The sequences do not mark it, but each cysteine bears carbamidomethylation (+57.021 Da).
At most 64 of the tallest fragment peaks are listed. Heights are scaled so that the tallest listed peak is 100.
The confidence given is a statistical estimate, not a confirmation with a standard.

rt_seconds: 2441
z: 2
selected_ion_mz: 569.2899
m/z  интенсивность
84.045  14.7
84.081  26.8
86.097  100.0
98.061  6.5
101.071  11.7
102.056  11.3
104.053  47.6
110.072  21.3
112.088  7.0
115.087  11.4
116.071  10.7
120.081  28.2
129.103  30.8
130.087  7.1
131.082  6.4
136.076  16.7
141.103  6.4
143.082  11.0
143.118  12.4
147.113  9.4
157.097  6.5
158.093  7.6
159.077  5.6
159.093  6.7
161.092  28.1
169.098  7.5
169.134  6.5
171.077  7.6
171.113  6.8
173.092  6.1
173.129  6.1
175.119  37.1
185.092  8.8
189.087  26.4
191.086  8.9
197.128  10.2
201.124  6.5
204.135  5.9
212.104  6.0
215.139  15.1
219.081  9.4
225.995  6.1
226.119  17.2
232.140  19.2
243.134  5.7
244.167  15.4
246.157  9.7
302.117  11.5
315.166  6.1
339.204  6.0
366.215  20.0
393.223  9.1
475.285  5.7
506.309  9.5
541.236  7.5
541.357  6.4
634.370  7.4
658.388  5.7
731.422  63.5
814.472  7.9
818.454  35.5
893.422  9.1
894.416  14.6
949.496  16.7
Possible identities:
1. TSMSPQLFAR | 99%
Mods: none
Elemental formula: C49H80N14O15S
Calculated monoisotopic mass: 1136.5648 Da
Precursor error: +0.4 ppm
Bond coverage: 8 of 9
Protein match: Alanine racemase (OGH68_23410, A0ABY6IAT9)
Species: Streptomyces peucetius
Neutral mass: 1136.565 Da
Fragment assignments: 175.119 y1+; 246.157 y2+; 393.223 y3+; 506.309 y4+; 634.370 y5+; 731.422 y6+; 366.215 y6++; 818.454 y7+; 949.496 y8+; 189.087 b2+; 158.093 y1-NH3+; 171.077 b2-H2O+; 302.117 b3-H2O+; 161.092 a2+; 157.097 SP-CO internal; 185.092 SP internal; 191.086 SM-CO internal; 219.081 SM internal; 226.119 PQ internal; 339.204 PQL internal; 84.045 imm. Q-NH3; 86.097 imm. L/I; 101.071 imm. Q; 104.053 imm. M; 112.088 imm. R-NH3; 120.081 imm. F

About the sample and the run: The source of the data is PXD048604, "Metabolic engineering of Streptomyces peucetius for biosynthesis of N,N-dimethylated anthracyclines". The sample was sourced from Streptomyces peucetius subsp. caesius. Proteins were subjected to digestion with trypsin. MS instrument: Q Exactive HF | fragmentation: HCD.